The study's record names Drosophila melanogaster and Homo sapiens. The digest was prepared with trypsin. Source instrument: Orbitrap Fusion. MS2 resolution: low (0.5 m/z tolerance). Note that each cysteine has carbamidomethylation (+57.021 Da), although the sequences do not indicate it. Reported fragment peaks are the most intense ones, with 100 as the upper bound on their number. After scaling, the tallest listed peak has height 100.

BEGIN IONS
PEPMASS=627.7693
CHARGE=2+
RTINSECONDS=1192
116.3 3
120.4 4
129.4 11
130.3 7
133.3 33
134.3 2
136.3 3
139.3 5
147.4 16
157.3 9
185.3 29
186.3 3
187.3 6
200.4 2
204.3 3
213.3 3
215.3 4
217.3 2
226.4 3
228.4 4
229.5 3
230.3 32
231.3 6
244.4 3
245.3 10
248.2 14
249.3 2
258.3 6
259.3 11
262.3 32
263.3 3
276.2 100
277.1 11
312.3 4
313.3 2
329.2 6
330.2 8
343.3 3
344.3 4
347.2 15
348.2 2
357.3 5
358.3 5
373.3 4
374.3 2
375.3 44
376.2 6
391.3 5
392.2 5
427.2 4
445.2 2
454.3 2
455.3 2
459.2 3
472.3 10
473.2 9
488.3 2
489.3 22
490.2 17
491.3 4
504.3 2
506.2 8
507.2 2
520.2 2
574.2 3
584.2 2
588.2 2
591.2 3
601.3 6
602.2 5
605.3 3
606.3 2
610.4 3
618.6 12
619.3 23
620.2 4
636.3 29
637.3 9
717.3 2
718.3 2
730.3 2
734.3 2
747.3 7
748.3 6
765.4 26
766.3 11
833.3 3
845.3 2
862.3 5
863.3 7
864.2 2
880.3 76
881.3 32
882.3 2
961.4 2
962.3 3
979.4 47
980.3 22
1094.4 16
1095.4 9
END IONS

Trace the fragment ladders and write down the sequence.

The uncharged mass of the precursor at m/z 627.7693 (2+) is 1253.524 Da.

y series, read from the C-terminus, beginning at water plus a proton (19.018):
y1 147.4: +128.4 = K/Q
y2 262.3: +114.9 = D
y4 489.3: +227.0 = maybe A + R, or K/Q + V, or L/I + N; order not shown
y5 636.3: +147.0 = F
y6 765.4: +129.1 = E
y8 979.4: +214.0 = maybe D + V, or L/I + T; order not shown
y9 1094.4: +115.0 = D
Step from the final y ion to the whole peptide (MH+): 160.1 = C(+57.02)

Combined: CD<214.0>EF<227.0>D(K/Q). These steps give only the mass of each gap.

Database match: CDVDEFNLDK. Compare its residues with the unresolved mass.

214.0: VD, 214.095 by calculation
227.0: NL, 227.127 by calculation
Calculated mass 1253.523 Da; observed 1253.524 Da.

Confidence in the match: 99%
Matched peaks:
276.2,b2+
880.3,y7+ or b7+
979.4,y8+
375.3,y3+ or b3+
133.3,a1+
262.3,y2+
636.3,y5+
765.4,y6+
980.3,y8+ 13C
489.3,y4+
1094.4,y9+
147.4,y1+
347.2,a3+
248.2,a2+
618.6,parent-H2O++
472.3,b4-H2O+ or y4-NH3+
1095.4,y9+ 13C
637.3,y5+ 13C
747.3,y6-H2O+
601.3,b5-H2O+